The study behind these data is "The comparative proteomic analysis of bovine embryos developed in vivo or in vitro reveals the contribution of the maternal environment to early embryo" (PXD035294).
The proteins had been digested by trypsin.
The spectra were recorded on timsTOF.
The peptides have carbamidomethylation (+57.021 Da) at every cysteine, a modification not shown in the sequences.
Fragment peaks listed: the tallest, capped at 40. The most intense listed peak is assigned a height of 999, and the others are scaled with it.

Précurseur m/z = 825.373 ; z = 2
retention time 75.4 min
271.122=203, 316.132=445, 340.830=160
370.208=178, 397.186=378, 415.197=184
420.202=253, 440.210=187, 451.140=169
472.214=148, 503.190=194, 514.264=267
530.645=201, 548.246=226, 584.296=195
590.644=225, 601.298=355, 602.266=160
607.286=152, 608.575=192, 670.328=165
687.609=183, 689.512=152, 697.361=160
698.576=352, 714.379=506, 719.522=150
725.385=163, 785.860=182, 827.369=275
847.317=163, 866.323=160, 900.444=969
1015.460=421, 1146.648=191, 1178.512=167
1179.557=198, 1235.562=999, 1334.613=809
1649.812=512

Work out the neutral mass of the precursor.
A neutral mass of 1648.731 Da follows from (m/z − 1.00728) × 2.

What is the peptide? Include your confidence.
EWVGYDDAISFGYK
How sure: confident, 99%
Runners-up: none

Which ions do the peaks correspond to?
1235.56 [y11]; 900.44 [y8]; 1334.61 [y12]; 714.38 [y6]; 316.13 [b2]; 1015.46 [y9]; 397.19 [b3-H2O]; 601.30 [y5]; 514.26 [y4]; 415.20 [b3]; 847.32 [b7-H2O]; 697.36 [y6-NH3]; 472.21 [b4]

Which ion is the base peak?
m/z 1235.562 is labelled y11, which refers to the last 11 residues (GYDDAISFGYK), charge 1+.